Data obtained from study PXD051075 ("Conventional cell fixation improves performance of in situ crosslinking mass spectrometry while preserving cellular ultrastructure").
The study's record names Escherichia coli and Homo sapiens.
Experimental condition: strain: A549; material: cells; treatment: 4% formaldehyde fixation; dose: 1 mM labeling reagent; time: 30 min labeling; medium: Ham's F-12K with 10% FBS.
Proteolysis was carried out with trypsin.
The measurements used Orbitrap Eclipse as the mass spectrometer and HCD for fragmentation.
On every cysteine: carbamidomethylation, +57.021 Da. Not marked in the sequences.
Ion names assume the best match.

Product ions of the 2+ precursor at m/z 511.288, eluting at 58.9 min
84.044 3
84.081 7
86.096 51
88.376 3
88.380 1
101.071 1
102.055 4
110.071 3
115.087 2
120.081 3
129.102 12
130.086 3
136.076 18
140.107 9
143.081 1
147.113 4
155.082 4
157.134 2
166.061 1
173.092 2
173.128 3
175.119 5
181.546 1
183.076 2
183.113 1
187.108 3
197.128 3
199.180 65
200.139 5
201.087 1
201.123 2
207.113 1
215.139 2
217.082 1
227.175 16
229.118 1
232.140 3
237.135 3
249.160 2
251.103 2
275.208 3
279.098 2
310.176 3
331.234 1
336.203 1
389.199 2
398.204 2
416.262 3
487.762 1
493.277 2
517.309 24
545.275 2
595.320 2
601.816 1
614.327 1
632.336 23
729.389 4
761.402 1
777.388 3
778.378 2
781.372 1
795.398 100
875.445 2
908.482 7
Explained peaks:
  795.398 y(6)
  199.180 a(2)
  86.096 imm. L/I
  517.309 y(4)
  632.336 y(5)
  136.076 imm. Y
  227.175 b(2)
  908.482 y(7)
  175.119 y(1)
  232.140 y(2)
  416.262 y(3)
  777.388 y(6)-18
  398.204 y(6)^2
  778.378 y(6)-17
  279.098 internal-YD
  389.199 y(6)-18^2
  251.103 internal-YD-28
  614.327 y(5)-18
  217.082 internal-DT
Sequence: LIYDTK[Propionyl]GR (90%)
Molecular formula: C46H76N12O14
Monoisotopic mass: 1020.5604 Da
Share of listed intensity explained: 73%
Bond coverage: 7 of 7
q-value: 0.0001
Taxon: Homo sapiens
Observed mass: 1020.561 Da
Order not fixed by the main ion series: none